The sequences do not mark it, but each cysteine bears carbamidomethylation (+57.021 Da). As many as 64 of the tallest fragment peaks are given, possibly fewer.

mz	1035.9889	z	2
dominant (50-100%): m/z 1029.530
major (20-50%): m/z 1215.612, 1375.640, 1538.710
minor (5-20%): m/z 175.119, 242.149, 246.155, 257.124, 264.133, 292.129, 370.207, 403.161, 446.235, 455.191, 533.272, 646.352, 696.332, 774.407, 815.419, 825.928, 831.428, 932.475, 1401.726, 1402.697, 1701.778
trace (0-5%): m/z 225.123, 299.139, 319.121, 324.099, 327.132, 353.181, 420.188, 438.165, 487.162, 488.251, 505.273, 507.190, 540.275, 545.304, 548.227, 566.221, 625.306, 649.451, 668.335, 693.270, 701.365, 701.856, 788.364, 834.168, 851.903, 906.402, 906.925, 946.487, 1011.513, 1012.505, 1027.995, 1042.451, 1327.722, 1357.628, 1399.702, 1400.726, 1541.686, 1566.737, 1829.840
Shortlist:
1. LQQYYCWPTGGATVAEAR [99%]
Modifications: only the fixed ones | Monoisotopic mass: 2069.9629 Da | Precursor mass error: +0.2 ppm | Protein match: Transcription factor SOX-6 (SOX6, P35712) | Position in protein: 589-606
Labelled peaks: 175.119 (y1), 246.155 (y2), 446.235 (y4), 545.304 (y5), 646.352 (y6), 774.407 (y8), 831.428 (y9), 932.475 (y10), 1029.530 (y11), 1215.612 (y12), 1375.640 (y13), 1538.710 (y14), 1701.778 (y15), 1829.840 (y16), 242.149 (b2), 370.207 (b3), 533.272 (b4), 696.332 (b5), 1042.451 (b7), 1011.513 (y11-H2O), 1012.505 (y11-NH3), 1357.628 (y13-H2O), 906.402 (y16-H2O²⁺), 225.123 (b2-NH3), 353.181 (b3-NH3), 505.273 (a4), 668.335 (a5), 257.124 (int. QQ), 264.133 (int. QY-CO), 292.129 (int. QY), 299.139 (int. YY-CO), 324.099 (int. YC), 327.132 (int. YY), 420.188 (int. QQY), 455.191 (int. QYY), 487.162 (int. YYC)

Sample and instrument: Sample source (organism): Homo sapiens. Sample details: strain: K562; treatment: none (nuclear proteome); extract: nuclear extract, FASP digest; method: label-free, SAX fractionation; fraction: SAX pH 6. Proteolysis: trypsin. How were the ions fragmented? By HCD.